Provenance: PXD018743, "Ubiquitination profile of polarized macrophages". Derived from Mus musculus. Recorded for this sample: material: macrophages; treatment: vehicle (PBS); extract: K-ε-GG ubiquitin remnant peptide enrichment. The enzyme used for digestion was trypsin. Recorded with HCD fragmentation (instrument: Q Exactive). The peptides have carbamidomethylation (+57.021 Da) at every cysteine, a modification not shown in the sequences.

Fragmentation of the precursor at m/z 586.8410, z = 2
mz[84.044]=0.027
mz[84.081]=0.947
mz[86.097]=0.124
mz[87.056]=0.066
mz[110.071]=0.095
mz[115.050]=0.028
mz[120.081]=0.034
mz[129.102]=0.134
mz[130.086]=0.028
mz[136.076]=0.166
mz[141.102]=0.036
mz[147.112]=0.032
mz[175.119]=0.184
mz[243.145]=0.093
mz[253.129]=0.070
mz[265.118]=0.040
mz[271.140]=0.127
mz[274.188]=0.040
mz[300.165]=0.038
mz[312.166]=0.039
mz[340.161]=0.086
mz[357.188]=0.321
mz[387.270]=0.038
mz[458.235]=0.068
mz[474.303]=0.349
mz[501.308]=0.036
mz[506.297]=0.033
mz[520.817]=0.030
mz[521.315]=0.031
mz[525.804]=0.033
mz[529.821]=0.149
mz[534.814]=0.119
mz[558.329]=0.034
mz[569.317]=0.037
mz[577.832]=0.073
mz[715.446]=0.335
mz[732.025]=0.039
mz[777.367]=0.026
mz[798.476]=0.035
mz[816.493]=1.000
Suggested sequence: NK[GG]TQISLVR - 99%
Formula: C49H89N17O16
Precursor error: +0.1 ppm
Cleavages seen: 7 of 8
Source protein: DNA-directed RNA polymerase II subunit RPB2 (Polr2b, Q8CFI7)
Protein positions: 1142-1150
Protein's organism: Mus musculus
Order not fixed by the main ion series: Q4-I5
Ions assigned: 816.493 y7, 474.303 y4, 715.446 y6, 357.188 b2, 175.119 y1, 529.821 y8(2+), 86.097 immonium L/I, 340.161 b2-NH3, 577.832 prec-H2O(2+), 458.235 b3, 87.056 a1, 274.188 y2, 387.270 y3, 798.476 y7-H2O, 521.315 y8-H2O(2+) M+1, 520.817 y8-H2O(2+), 84.044 immonium Q-NH3